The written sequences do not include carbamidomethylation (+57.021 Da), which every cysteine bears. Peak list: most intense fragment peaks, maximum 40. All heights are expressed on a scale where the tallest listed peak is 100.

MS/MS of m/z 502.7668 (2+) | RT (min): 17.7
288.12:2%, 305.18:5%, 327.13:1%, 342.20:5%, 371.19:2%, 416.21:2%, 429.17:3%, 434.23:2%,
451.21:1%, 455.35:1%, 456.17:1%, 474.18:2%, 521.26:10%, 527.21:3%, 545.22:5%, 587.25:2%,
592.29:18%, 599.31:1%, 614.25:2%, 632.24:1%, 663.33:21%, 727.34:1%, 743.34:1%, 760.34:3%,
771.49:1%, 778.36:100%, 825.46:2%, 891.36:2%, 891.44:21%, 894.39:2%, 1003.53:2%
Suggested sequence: LLDAASEASK [almost certain]
Calculated mass: 1003.5186 Da
Matched intensity: 84%
Source protein: Adenylosuccinate synthetase (purA, A5FHR3)
Residues: 112-121
Protein's organism: Flavobacterium johnsoniae
Measured neutral mass: 1003.519 Da
Order taken from the database: A8-K10
Annotation: internal ASE = 288.12, y3+ = 305.18, b3+ = 342.20, internal LDAA = 371.19, y4-H2O+ = 416.21, y4+ = 434.23, y5+ = 521.26, y6+ = 592.29, y7+ = 663.33, y8-H2O+ = 760.34, y8+ = 778.36, y9+ = 891.44

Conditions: organism=Flavobacterium johnsoniae. Cleaved with trypsin. Tandem mass spectra were obtained on timsTOF Pro.